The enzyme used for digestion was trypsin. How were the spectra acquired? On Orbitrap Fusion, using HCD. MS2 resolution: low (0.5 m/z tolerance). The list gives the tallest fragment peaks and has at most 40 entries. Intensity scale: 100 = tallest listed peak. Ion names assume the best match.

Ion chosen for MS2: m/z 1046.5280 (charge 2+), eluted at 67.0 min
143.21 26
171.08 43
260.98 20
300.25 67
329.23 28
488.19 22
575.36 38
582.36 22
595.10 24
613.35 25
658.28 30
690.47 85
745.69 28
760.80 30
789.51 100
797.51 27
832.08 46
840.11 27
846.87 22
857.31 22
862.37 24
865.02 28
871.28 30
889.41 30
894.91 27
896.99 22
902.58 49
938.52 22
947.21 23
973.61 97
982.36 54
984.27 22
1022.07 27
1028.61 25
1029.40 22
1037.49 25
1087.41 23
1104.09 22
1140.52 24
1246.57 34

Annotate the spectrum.
| m/z | ion |
|---|---|
| 575.36 | y6 |
| 690.47 | y7 |
| 789.51 | y8 |
| 902.58 | y9 |
| 973.61 | y10 |
| 1246.57 | y12 |
| 896.99 | y17++ |
| 171.08 | b2 |
| 300.25 | b3 |
| 143.21 | a2 |
| 1037.49 | parent-H2O++ |

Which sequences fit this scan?
AVELGTQM[+15.9949]C[+57.0215]IAIVDSGGNLK [very high, 99%]